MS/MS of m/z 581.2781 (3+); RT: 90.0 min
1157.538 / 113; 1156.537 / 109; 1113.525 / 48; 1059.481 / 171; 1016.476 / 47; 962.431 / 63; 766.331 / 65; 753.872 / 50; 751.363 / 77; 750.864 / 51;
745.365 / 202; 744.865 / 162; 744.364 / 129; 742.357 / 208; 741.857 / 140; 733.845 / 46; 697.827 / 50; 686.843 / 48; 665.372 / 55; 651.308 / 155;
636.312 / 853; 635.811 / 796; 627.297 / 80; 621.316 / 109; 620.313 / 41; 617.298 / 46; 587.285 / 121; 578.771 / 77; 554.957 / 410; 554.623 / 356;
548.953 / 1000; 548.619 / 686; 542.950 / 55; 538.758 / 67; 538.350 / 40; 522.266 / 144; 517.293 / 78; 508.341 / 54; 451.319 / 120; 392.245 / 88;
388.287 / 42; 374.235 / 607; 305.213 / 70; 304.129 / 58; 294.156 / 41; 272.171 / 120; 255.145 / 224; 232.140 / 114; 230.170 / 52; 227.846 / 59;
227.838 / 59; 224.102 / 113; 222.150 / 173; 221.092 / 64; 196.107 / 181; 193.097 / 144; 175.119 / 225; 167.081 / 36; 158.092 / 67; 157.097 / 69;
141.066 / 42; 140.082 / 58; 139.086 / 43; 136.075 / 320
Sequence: (+304.21)-S(+79.97)PPPGRDESYPR
Probability: 99%
Modified residues: a TMTpro tag on the N-terminus and phosphorylation on S1 | Calculated monoisotopic mass: 1740.8157 Da | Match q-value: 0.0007 | Protein: Regulation of nuclear pre-mRNA domain-containing protein 2 (RPRD2, Q5VT52) | Observed mass: 1740.812 Da
Explained peaks: 136.08 -> imm. Y; 158.09 -> y1-NH3; 175.12 -> y1; 255.15 -> y2-NH3; 272.17 -> y2; 305.21 -> whole tag; 522.27 -> y4; 538.76 -> y9++; 548.62 -> prec-H3PO4+++; 548.95 -> prec-H3PO4+++ M+1; 578.77 -> y10-NH3++; 587.29 -> y10++; 620.31 -> internal PPPGRD; 627.30 -> y11-NH3++; 635.81 -> y11++; 636.31 -> y11++ M+1; 651.31 -> y5; 686.84 -> b10-H3PO4++; 745.37 -> b4-H2O; 766.33 -> y6; 962.43 -> y8-NH3; 1059.48 -> y9-NH3; 1156.54 -> y10-NH3; 1157.54 -> y10-NH3 M+1

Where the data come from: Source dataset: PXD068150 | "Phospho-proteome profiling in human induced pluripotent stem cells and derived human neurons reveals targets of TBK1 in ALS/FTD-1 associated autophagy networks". Species: Homo sapiens. The sample: method: TMTpro 18-plex, Orbitrap HCD MS2. Enzyme used for proteolysis: trypsin. Peptide fragmentation: HCD.